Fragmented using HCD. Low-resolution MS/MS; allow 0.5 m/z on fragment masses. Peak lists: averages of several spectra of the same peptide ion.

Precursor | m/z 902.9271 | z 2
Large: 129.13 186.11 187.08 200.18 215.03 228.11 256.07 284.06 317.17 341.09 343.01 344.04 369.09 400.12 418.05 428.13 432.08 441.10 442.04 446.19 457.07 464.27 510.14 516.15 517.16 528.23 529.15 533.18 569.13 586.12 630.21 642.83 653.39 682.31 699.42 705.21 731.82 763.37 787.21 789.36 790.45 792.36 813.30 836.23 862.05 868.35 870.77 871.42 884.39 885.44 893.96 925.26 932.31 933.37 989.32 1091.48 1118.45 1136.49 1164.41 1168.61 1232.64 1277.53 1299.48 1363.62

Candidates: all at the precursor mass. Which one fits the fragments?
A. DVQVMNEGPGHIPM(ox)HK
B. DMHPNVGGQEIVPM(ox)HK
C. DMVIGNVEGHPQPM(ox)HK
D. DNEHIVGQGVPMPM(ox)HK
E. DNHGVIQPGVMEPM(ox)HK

Candidate A, DVQVMNEGPGHIPM(ox)HK. Matched fragment ions of the b and y series: 14 for A, 4 for B, 5 for C, 4 for D and 3 for E.

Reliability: high, 99%
Peak identities:
  129.13 y1-H2O
  187.08 a2
  215.03 b2
  284.06 y2
  343.01 b3
  442.04 b4
  510.14 y4-H2O
  528.23 y4
  529.15 y4 isotope
  682.31 y12++
  731.82 y13++
  893.96 prec-H2O++
  932.31 y8
  933.37 y8 isotope
  989.32 y9
  1118.45 y10
  1164.41 b11
  1232.64 y11
  1277.53 b12
  1363.62 y12